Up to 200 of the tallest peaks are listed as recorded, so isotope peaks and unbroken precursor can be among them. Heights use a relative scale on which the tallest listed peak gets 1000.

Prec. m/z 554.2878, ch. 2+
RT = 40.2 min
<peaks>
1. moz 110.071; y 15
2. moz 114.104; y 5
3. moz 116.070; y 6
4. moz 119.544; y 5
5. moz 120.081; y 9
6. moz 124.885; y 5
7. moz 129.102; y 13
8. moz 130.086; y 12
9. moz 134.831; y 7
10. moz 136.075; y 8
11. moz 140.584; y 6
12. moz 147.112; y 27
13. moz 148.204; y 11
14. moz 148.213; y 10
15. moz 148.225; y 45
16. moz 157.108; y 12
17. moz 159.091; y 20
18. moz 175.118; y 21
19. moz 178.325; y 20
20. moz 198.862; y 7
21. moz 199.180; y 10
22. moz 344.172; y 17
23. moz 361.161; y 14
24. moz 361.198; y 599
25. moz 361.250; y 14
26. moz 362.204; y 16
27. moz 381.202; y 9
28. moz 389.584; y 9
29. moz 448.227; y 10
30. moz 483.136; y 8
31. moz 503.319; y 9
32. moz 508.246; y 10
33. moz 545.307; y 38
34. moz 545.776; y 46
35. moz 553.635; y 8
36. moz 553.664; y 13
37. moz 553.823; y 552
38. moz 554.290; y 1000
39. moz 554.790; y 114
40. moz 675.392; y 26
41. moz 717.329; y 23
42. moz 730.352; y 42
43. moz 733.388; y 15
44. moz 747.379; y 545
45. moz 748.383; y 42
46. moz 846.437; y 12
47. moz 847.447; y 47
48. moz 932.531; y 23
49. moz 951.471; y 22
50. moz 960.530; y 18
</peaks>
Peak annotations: 175.12 y1 +R; 951.47 y8; 361.20 b3 +RGF; 747.38 b7; 157.11 y1-H2O; 344.17 b3-NH3; 730.35 b7-NH3; 545.78 precursor-NH3(2+); 554.29 precursor(2+); 120.08 immonium F; 159.09 immonium W; 362.20 b3 13C; 554.79 precursor(2+) 13C; 748.38 b7 13C
Assignment: RGFVGETWR (50%); or RYQLADWR (15%)
The evidence is split between these peptides.
Precursor neutral mass: 1106.561 Da

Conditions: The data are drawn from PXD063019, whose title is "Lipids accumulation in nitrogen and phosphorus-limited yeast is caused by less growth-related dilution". Species listed for the study: Yarrowia lipolytica and Rhodotorula toruloides. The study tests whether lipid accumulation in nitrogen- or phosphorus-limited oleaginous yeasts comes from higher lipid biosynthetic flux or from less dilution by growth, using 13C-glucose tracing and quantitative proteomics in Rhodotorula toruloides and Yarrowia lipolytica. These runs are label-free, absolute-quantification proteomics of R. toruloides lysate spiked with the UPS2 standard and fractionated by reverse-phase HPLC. Recorded for this sample: strain: IFO0880; material: cells; method: label-free data-dependent acquisition, Orbitrap Fusion Lumos. Proteins were proteolysed with trypsin. The fragmentation method was HCD.